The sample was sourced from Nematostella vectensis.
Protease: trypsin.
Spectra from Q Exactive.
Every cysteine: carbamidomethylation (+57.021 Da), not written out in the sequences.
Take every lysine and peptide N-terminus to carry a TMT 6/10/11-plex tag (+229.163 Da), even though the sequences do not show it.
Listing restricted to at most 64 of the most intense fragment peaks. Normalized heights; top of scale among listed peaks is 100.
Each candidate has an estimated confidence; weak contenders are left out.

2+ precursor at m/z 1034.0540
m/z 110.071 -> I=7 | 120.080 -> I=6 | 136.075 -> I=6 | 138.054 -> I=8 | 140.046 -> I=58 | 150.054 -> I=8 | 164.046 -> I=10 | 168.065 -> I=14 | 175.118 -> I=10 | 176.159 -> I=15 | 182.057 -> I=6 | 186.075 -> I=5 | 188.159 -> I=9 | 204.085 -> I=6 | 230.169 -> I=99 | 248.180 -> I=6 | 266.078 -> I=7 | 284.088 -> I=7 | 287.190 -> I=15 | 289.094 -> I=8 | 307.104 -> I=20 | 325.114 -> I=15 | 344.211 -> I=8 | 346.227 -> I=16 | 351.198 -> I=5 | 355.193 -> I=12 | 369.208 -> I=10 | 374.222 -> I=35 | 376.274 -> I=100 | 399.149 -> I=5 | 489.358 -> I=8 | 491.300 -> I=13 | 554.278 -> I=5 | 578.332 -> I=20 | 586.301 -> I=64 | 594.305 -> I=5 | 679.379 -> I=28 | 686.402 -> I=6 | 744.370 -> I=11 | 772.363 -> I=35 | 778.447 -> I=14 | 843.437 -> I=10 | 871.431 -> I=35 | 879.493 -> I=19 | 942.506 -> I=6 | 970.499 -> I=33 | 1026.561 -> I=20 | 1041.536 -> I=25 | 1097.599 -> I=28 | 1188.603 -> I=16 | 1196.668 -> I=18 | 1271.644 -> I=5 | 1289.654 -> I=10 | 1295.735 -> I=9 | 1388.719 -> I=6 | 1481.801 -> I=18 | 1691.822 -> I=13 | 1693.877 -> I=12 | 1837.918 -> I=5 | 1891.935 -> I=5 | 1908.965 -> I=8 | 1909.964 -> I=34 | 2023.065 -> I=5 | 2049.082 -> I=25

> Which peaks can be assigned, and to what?
y1 (376.27) | whole tag (230.17) | b4 (586.30) | b2 (374.22) | b7 (871.43) | b6 (772.36) | b8 (970.50) | y8 (1097.60) | y4 (679.38) | b9 (1041.54) | y3 (578.33) | y7 (1026.56) | y6 (879.49) | y9 (1196.67) | y12 (1481.80) | b10 (1188.60) | a2 (346.23) | b1 (287.19) | y5 (778.45) | y2 (491.30) | b15 (1691.82) | y14 (1693.88) | a6 (744.37) | a7 (843.44) | b11 (1289.65) | y10 (1295.74) | immonium F (120.08) | b12 (1388.72) | a8 (942.51) | b11-H2O (1271.64) | internal PDGE (399.15)

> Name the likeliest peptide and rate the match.
GSPDGEVVAFTVTSDK
Confidence: 0.99